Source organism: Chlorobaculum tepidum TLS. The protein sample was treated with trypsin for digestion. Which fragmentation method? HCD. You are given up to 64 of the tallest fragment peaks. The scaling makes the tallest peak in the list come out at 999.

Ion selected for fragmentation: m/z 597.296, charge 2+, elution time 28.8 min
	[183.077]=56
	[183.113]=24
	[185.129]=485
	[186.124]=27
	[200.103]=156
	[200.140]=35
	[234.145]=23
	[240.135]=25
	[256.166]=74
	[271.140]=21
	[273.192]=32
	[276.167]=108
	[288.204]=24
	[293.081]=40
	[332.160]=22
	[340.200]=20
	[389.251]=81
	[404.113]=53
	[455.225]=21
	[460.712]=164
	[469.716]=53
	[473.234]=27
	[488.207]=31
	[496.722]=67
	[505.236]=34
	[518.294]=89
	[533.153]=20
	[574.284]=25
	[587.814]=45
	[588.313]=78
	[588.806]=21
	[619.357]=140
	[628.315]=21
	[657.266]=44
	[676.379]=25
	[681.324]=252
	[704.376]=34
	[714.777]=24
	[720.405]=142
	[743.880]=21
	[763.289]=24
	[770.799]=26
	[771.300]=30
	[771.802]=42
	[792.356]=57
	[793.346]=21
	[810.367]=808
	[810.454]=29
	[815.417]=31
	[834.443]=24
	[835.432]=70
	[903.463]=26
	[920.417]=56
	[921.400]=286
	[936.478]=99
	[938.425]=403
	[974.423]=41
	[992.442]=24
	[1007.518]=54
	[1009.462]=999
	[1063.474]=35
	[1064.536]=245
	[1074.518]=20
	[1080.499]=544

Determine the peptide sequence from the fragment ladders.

The neutral mass of the precursor (m/z 597.296, 2+) is 1192.577 Da.

Beginning at water plus a proton (19.018), read the y ions from the C-terminus:
y2 276.167: +257.149 = a gap, perhaps E + K, or R + T
y3 389.251: +113.084 = L/I
y4 518.294: +129.043 = E
y5 681.324: +163.030 = M(+31.99)
y6 810.367: +129.043 = E
y7 938.425: +128.058 = Q
y8 1009.462: +71.037 = A
y9 1080.499: +71.037 = A
Going from the last y ion to the whole peptide (MH+): 113.09 = L/I

b series, N-terminal residue first, counted from a proton (1.007):
b2 185.129: +184.122 = a gap, perhaps A + L/I
b3 256.166: +71.037 = A

What the steps support is LAAQEM[Dioxidation]EL[257.149]; they leave the rest open. Each L may be isoleucine.

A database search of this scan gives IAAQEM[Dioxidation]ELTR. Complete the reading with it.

TR weighs 257.149, for the gap of 257.149.
Its calculated mass is 1192.576 Da, and the precursor gives 1192.577.

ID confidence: fairly confident
Explained peaks: b2 = 185.129, int. AQ = 200.103, b3 = 256.166, int. AAQ = 271.140, y2 = 276.167, int. EM[Dioxidation] = 293.081, y5-H2O 2+ = 332.160, y3 = 389.251, y7-H2O 2+ = 460.712, y7 2+ = 469.716, y8-NH3 2+ = 496.722, y8 2+ = 505.236, y4 = 518.294, y5 = 681.324, y6-H2O = 792.356, y6-NH3 = 793.346, y6 = 810.367, y7-H2O = 920.417, y7-NH3 = 921.400, y7 = 938.425, y8-NH3 = 992.442, y8 = 1009.462, y9-NH3 = 1063.474, y9 = 1080.499